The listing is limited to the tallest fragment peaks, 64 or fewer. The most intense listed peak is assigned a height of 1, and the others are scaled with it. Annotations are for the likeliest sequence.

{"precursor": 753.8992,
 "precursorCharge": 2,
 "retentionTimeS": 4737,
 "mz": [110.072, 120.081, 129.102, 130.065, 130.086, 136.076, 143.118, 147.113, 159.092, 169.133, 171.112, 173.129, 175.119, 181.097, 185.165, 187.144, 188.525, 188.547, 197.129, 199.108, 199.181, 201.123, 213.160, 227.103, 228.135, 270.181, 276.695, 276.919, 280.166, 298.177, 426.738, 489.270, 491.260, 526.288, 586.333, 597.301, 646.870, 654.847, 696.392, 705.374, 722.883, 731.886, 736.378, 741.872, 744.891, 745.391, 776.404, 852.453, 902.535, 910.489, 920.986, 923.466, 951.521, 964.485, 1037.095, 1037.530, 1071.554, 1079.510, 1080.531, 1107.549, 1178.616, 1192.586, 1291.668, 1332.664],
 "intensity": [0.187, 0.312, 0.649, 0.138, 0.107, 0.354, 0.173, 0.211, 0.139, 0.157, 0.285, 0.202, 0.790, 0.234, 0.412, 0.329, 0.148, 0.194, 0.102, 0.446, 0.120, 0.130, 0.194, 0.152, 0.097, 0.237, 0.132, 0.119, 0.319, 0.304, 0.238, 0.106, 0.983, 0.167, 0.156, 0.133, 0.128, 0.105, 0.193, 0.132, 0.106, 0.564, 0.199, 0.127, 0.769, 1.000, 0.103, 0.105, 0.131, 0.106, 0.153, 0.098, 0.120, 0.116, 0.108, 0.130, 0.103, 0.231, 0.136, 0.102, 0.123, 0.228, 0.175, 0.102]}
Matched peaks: 175.119 is y1 +R, 597.301 is y5, 426.738 is y7++ +VR, 491.260 is y8++ +E, 654.847 is y11++ +VID, 705.374 is y12++ +T, 199.108 is b2 +PT, 298.177 is b3 +V, 526.288 is b5 +ID, 910.489 is b8 +EVR, 964.485 is y8-NH3, 1079.510 is y9-NH3, 1192.586 is y10-NH3, 1291.668 is y11-NH3, 181.097 is b2-H2O, 280.166 is b3-H2O, 171.112 is a2, 270.181 is a3, 744.891 is precursor-H2O++, 745.391 is precursor-NH3++, 173.129 is TV-CO internal, 185.165 is VI-CO internal, 201.123 is TV internal, 213.160 is VI internal, 136.076 is Imm-Y
Plausible peptides:
1) PTVIDEVRTGTYR (firm)
Formula: C65H107N19O22
Error: +0.0 ppm
Bond coverage: 7 of 12
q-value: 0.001
Cleavage: one end was not made by the enzyme
Stretches of unproven order: I4-D5, V7-R8, T9-Y12

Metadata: The sample analysed here came from Homo sapiens. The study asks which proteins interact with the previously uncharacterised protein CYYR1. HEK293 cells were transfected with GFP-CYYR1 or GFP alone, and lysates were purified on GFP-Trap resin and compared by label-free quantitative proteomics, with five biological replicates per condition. Sample conditions: strain: HEK293; material: cell lysate; extract: GFP-Trap affinity pull-down. The proteins underwent trypsin digestion. Acquired on Q Exactive HF-X with HCD.